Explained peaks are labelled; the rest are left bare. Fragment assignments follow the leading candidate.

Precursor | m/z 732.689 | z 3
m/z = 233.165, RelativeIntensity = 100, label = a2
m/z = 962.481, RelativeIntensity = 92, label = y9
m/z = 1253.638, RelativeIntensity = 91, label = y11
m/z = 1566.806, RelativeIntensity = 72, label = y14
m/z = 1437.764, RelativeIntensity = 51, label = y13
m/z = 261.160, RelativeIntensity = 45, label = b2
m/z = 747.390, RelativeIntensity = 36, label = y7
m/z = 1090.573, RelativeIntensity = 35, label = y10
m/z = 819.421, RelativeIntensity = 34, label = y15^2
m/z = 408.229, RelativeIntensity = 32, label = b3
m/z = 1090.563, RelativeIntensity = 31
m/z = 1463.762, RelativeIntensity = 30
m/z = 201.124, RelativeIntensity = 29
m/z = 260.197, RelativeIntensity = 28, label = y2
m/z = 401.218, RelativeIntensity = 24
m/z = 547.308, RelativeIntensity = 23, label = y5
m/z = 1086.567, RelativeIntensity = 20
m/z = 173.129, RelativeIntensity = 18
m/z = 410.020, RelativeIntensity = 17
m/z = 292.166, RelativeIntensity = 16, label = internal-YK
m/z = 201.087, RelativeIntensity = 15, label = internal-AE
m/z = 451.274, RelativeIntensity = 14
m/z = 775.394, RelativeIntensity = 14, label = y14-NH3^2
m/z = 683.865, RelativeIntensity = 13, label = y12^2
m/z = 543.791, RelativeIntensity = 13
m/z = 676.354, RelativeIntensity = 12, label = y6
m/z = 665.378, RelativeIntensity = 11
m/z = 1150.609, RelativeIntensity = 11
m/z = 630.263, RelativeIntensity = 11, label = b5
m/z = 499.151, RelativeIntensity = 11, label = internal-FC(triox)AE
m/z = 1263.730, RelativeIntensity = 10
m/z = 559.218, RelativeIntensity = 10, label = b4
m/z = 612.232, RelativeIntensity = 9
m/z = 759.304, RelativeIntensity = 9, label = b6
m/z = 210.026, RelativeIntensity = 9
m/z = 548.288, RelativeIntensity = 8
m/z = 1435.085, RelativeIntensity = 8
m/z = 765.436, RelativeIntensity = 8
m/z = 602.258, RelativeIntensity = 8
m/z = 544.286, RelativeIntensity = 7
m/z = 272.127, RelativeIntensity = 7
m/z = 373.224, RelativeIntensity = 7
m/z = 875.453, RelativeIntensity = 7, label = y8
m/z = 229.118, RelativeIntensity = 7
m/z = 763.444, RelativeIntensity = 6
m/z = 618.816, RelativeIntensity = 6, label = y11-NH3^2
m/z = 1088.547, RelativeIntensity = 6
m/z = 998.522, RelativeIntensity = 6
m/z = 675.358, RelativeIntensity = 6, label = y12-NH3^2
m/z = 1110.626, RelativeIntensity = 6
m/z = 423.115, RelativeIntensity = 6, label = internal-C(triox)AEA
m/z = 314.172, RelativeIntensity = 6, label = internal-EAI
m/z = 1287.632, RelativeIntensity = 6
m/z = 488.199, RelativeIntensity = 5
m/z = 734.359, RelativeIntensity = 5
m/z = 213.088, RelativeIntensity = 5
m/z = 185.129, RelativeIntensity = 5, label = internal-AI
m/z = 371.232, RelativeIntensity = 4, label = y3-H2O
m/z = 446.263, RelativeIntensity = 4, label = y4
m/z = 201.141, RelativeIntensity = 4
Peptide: FLFC(triox)AEAIYKSQAETGEIK
Conf.: 90%
Elemental formula: C98H150N22O33S; Calculated monoisotopic mass: 2195.0456 Da; Intensity explained: 69%; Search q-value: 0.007; Protein match: Ribulose bisphosphate carboxylase large chain (rbcL, O03042); Organism: Arabidopsis thaliana; Order not fixed by the main ion series: F1-L2, G16-E17, I18-K19

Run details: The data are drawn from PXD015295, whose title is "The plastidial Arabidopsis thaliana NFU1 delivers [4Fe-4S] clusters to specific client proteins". The biological material was derived from Arabidopsis thaliana. Conditions of this sample: material: seedlings; time: 14 days; extract: anti-GFP co-immunoprecipitate. enzyme=trypsin. Spectra were acquired on Q Exactive. Note that fragments of known charge are reported as if singly charged.